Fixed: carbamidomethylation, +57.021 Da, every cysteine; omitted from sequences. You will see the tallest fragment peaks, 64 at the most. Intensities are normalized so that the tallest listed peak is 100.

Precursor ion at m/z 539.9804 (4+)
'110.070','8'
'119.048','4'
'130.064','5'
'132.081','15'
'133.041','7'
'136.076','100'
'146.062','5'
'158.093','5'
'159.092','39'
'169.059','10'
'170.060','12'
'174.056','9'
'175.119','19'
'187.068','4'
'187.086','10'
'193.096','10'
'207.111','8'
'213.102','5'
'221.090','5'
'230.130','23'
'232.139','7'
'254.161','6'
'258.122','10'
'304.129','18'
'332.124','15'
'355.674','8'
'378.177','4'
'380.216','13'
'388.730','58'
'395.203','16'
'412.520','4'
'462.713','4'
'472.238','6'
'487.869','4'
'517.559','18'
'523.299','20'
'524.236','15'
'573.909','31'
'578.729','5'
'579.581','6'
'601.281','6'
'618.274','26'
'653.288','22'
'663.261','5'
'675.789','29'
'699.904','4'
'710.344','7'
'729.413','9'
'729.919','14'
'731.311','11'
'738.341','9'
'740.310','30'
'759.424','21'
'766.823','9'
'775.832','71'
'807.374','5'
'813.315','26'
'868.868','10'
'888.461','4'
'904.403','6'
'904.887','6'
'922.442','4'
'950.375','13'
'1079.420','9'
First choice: EGYAWAEDK(+28.03)EHCEEYGR - probable, 90%
Formula: C93H129N25O33S | Theoretical neutral mass: 2155.8905 Da | Intensity explained: 62% | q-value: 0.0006 | From protein: RNA-splicing ligase RtcB homolog (Rtcb, Q99LF4) | Taxon: Mus musculus | Neutral mass: 2155.892 Da | Stretches of unproven order: E1-G2, Y3-A4
Peak identities: 110.070 = imm H; 133.041 = imm C(cam); 136.076 = imm Y; 158.093 = y(1)-NH3; 159.092 = imm W; 169.059 = b(2)-H2O; 175.119 = y(1); 187.068 = b(2); 193.096 = internal GY-CO; 221.090 = internal GY; 230.130 = internal AW-CO; 232.139 = y(2); 258.122 = internal AW; 332.124 = b(3)-H2O; 378.177 = y(3)-NH3; 395.203 = y(3); 412.520 = y(9)+++; 472.238 = internal AEDK(+28.03); 517.559 = y(12)+++; 579.581 = y(13)+++; 618.274 = y(9)++; 653.288 = y(5); 675.789 = y(10)++; 731.311 = y(11)-H2O++; 740.310 = y(11)++; 766.823 = y(12)-H2O++; 775.832 = y(12)++; 813.315 = y(6); 868.868 = y(13)++; 950.375 = y(7); 1079.420 = y(8)

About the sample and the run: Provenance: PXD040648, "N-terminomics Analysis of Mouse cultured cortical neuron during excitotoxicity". The sample analysed here came from Mus musculus. Recorded for this sample: strain: C57BL/6; material: primary cortical neurons (embryonic, 7 days in vitro); medium: neurobasal medium with B27; extract: N-terminal peptide enrichment (TAILS); fraction: fraction 2. Protein cleavage by trypsin. These are HCD spectra acquired on LTQ Orbitrap.